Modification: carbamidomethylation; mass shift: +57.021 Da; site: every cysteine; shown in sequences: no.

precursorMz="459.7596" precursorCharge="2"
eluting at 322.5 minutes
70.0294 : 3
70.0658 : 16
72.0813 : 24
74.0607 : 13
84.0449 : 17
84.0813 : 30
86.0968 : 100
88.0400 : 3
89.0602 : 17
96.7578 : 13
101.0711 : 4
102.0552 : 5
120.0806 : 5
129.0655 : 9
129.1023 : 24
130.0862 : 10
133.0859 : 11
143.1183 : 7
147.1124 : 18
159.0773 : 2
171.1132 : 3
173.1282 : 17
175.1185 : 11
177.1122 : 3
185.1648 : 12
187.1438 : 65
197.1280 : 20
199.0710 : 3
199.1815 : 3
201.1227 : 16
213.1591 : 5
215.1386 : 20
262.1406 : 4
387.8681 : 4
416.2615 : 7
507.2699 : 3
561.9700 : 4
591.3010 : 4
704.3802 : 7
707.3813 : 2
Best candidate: TLLTLDDK - secure
Calculated mass: 917.5070 Da
Bonds covered: 4 of 7
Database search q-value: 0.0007
Protein: Small ribosomal subunit protein uS4 (TRIADDRAFT_35517, B3RPS2)
Location: 56-63
Observed mass: 917.505 Da
Ions assigned:
ion	m/z
Imm-L/I	86.0968
a2	187.1438
Imm-K-NH3	84.0813
y1-H2O	129.1023
b2	215.1386
b2-H2O	197.1280
y1	147.1124
a1	74.0607
y1-NH3	130.0862
y6	704.3802
y2	262.1406
y5	591.3010
Imm-D	88.0400

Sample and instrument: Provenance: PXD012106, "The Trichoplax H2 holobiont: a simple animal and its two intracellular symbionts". Organism(s): Trichoplax sp. H2. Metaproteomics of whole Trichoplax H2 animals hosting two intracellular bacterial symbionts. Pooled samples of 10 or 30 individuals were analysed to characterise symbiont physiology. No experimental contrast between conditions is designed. Sample details: material: whole animals. The protease here was trypsin. The peptide ions were fragmented by HCD; the mass spectrometer was Q Exactive.